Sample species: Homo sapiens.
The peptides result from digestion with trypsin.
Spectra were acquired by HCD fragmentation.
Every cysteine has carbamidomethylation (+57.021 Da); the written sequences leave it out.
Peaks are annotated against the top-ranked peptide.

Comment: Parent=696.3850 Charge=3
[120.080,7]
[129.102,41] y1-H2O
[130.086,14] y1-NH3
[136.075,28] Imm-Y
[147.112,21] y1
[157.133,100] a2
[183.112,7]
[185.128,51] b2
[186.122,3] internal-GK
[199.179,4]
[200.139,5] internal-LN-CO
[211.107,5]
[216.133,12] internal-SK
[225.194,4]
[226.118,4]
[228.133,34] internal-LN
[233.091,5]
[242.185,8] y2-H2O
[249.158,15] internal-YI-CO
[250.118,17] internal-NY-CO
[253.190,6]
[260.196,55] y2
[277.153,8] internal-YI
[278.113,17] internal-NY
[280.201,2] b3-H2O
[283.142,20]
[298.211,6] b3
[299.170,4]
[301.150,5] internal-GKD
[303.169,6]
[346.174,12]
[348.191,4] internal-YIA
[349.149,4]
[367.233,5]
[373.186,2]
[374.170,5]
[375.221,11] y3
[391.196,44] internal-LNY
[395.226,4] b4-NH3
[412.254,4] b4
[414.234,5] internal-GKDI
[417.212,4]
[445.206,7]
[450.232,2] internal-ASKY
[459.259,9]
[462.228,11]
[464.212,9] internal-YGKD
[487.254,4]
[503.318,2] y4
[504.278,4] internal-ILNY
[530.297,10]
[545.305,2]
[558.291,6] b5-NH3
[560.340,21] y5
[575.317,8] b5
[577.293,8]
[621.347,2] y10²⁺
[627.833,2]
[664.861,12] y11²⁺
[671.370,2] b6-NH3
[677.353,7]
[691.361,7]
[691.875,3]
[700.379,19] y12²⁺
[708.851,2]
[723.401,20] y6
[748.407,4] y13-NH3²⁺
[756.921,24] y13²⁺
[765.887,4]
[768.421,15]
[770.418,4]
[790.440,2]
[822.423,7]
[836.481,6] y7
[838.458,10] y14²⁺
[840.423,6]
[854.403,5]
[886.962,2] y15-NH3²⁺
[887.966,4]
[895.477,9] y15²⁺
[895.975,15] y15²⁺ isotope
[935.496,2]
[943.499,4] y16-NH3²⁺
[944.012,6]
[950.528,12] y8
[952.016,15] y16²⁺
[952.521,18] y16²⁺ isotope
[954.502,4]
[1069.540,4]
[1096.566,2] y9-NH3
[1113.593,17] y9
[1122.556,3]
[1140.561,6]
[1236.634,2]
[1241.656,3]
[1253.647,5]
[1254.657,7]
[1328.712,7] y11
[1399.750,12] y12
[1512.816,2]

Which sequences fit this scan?
AILNYIASKYNLYGKDIK
Certainty: near certain, 99%
Runners-up: none in contention

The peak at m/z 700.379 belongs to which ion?
The identity of the m/z 700.379 peak is y12²⁺: the last 12 residues (ASKYNLYGKDIK), charge 2+.